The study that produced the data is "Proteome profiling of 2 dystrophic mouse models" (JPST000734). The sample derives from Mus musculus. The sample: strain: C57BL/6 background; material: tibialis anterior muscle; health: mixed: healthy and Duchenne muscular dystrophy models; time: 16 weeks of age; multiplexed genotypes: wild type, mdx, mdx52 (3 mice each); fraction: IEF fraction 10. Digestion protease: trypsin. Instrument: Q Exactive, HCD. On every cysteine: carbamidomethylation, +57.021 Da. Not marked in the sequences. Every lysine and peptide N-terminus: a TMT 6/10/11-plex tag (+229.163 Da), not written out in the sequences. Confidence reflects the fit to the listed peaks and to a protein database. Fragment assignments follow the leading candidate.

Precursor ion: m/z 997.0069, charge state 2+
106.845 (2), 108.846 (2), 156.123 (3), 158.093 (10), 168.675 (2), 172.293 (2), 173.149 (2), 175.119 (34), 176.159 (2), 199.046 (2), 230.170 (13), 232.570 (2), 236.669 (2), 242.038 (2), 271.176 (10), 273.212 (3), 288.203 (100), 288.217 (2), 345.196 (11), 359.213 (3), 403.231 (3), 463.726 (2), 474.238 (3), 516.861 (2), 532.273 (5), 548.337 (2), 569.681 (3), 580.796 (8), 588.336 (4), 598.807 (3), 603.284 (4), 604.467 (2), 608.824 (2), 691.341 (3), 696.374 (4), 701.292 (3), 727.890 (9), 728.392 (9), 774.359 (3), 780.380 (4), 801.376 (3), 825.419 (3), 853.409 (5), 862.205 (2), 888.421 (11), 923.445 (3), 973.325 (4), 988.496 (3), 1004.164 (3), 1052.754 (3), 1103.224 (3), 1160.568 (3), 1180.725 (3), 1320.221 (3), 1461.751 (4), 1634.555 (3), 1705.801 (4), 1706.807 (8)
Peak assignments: y1-NH3+ 158.093; y1+ 175.119; whole tag 230.170; y2-NH3+ 271.176; y2+ 288.203; b1+ 345.196; y3+ 403.231; b2+ 474.238; y4+ 532.273; b3+ 603.284; b11++ 853.409; prec-NH3++ 988.496; b9+ 1461.751; b11+ 1705.801; b11+ 13C 1706.807
Match: DEEGKELSDEDIR
P(correct): 99%
Mods: only the fixed ones; Precursor error: -3.0 ppm; Matched intensity: 61%; Bond coverage: 7 of 12; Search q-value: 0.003; Protein: Cytochrome P450, family 4, subfamily f, polypeptide 39 (Cyp4f39, Q8BGU0); Location: 315-327; Species: Mus musculus; Precursor neutral mass: 1991.999 Da